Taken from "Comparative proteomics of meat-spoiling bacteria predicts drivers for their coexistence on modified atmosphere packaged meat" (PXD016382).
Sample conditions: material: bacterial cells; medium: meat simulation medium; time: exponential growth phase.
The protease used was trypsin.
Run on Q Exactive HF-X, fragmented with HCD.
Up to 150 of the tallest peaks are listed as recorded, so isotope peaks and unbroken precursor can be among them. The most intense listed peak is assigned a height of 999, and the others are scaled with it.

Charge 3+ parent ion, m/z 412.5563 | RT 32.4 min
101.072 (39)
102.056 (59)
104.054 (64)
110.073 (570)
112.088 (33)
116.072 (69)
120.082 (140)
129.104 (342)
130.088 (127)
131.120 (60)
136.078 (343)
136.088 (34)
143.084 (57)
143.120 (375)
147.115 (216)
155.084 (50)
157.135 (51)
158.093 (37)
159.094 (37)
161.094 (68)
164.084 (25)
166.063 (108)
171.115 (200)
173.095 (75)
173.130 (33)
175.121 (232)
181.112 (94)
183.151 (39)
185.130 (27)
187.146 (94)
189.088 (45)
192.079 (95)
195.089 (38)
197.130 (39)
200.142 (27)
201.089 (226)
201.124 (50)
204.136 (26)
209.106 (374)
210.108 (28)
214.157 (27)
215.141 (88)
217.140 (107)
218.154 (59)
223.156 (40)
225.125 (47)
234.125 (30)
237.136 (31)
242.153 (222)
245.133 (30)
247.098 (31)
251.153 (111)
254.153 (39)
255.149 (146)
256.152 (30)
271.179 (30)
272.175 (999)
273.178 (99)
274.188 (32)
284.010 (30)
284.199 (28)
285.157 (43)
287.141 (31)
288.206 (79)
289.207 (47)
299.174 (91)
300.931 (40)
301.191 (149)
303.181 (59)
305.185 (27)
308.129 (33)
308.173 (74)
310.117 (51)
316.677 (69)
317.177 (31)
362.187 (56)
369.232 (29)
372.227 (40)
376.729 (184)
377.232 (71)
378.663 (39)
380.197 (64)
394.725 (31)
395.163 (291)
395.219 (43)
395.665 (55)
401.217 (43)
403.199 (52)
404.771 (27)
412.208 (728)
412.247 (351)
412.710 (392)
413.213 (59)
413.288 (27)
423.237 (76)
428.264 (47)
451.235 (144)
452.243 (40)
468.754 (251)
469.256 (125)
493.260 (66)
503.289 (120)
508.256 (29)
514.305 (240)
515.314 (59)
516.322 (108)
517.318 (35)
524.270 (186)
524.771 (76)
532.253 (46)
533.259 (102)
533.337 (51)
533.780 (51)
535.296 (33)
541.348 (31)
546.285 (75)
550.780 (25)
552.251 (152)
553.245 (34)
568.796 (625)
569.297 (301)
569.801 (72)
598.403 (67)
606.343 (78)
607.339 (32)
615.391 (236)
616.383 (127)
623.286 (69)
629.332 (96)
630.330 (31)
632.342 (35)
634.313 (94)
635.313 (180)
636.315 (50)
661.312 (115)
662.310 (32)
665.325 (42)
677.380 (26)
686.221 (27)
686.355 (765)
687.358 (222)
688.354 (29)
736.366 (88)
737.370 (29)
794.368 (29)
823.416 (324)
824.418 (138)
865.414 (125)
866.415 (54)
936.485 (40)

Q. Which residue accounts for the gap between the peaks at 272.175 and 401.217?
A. Here the gap is 129.042, a match for glutamate (E) with its residue mass of 129.043.

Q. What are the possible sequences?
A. VAEIHGDIEPR
Match probability: 99%
Other possibilities: -

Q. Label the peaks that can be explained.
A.
y1+	175.12
y2+	272.18
y3+	401.22
y4+	514.31
y5+	629.33
y6+	686.36
y7+	823.42
y8++	468.75
y10++	568.80
b2+	171.12
y1-NH3+	158.09
y2-NH3+	255.15
y9-H2O++	524.27
a2+	143.12
int. AE-CO	173.10
int. HG	195.09
int. AE	201.09
int. IH-CO	223.16
int. IH	251.15
int. IHG	308.17
int. HGD	310.12
int. EIH-H2O	362.19
int. EIH	380.20
int. AEIH	451.24
Imm-E	102.06
Imm-H	110.07
Imm-R-NH3	112.09
y2-NH3+ iso1	256.15
y2+ iso1	273.18
int. AEIH iso1	452.24
y8++ iso1	469.26
y9-H2O++ iso1	524.77
y10++ iso1	569.30
y10++ iso2	569.80
y5+ iso1	630.33
y6+ iso1	687.36
y7+ iso1	824.42

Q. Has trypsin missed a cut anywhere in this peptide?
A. None were missed.

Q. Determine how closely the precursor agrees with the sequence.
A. Calculated m/z 412.5508 implies an error of +13.3 ppm.

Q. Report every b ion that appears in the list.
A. b2.